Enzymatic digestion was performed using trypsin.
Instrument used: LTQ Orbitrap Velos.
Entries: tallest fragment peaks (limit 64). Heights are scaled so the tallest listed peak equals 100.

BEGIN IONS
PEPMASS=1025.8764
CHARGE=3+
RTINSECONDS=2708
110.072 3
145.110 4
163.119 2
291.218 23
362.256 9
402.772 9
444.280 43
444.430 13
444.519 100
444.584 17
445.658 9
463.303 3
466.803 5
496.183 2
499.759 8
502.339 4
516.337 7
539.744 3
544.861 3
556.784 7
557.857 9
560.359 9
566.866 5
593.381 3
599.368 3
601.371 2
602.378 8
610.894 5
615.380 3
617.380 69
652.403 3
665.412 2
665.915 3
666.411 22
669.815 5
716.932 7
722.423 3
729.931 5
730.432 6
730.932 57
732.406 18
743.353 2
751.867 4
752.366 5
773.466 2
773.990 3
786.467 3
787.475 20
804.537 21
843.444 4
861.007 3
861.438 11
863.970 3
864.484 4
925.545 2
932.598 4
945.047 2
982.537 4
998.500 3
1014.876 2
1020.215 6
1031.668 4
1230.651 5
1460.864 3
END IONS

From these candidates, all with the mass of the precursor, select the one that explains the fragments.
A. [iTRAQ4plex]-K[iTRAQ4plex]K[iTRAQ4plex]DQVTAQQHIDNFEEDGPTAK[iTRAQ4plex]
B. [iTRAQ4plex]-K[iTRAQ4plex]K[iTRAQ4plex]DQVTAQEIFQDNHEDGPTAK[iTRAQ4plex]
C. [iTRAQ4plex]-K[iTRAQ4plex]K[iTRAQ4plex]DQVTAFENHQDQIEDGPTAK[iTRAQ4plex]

Answer: B ([iTRAQ4plex]-K[iTRAQ4plex]K[iTRAQ4plex]DQVTAQEIFQDNHEDGPTAK[iTRAQ4plex]).

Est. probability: 99%
Matched peaks:
110.072 → imm(H)
145.110 → tag ion
291.218 → y1
362.256 → y2
402.772 → b3++
463.303 → y3
466.803 → b4++
496.183 → int DNHE
499.759 → y8++
516.337 → b5++
556.784 → y9++
557.857 → b6-H2O++
560.359 → y4
566.866 → b6++
593.381 → b7-H2O++
599.368 → y5-H2O
602.378 → b7++
617.380 → y5
666.411 → b8++
669.815 → y11-NH3++
722.423 → b9-NH3++
730.932 → b9++
732.406 → y6
743.353 → y12-NH3++
751.867 → y12++
752.366 → y12++ M+1
787.475 → b10++
804.537 → b3
843.444 → y7-H2O
861.007 → b11++
932.598 → b4
998.500 → y8
1020.215 → precursor-NH3+++
1031.668 → b5
1460.864 → b9